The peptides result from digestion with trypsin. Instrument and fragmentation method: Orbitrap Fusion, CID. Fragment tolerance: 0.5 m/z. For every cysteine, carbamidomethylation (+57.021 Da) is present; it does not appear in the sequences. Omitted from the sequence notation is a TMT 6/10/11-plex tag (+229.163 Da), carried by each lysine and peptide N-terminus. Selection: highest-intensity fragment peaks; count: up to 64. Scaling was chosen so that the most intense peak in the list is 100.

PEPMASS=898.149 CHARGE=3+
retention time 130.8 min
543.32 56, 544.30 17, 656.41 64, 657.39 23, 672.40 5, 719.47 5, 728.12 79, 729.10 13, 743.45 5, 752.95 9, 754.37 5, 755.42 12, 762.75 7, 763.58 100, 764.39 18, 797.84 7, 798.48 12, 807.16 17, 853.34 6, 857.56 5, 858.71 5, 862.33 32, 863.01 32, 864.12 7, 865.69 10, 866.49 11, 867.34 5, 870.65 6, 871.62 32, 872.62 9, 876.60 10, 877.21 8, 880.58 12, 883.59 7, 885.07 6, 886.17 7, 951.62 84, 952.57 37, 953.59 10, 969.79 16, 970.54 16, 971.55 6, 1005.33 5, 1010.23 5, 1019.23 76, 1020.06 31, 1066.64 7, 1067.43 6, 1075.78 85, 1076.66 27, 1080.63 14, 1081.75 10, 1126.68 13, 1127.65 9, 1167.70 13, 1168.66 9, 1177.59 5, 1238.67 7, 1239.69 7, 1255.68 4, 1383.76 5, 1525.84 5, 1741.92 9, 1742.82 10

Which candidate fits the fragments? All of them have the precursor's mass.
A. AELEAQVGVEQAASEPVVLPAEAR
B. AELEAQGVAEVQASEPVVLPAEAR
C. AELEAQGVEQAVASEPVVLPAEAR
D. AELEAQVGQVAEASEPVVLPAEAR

It's A: AELEAQVGVEQAASEPVVLPAEAR. Matched ions (b and y): 19 for A, 14 for B, 13 for C and 16 for D.

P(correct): 0.99
Peak assignments:
- 543.32: y5 or b3
- 656.41: y6
- 657.39: y6 M+1
- 672.40: b4
- 728.12: b12(2+)
- 743.45: b5
- 754.37: b13-H2O(2+)
- 755.42: y7
- 763.58: b13(2+)
- 807.16: b14(2+)
- 862.33: y17(2+)
- 871.62: b15(2+)
- 951.62: y9
- 952.57: y9 M+1
- 969.79: b17(2+)
- 970.54: b7
- 971.55: b7 M+1
- 1010.23: b18-H2O(2+)
- 1019.23: b18(2+)
- 1075.78: y21(2+) or b19(2+)
- 1080.63: y10
- 1081.75: y10 M+1
- 1126.68: b9
- 1127.65: b9 M+1
- 1167.70: y11
- 1168.66: y11 M+1
- 1255.68: b10
- 1383.76: b11
- 1525.84: b13
- 1741.92: b15
- 1742.82: b15 M+1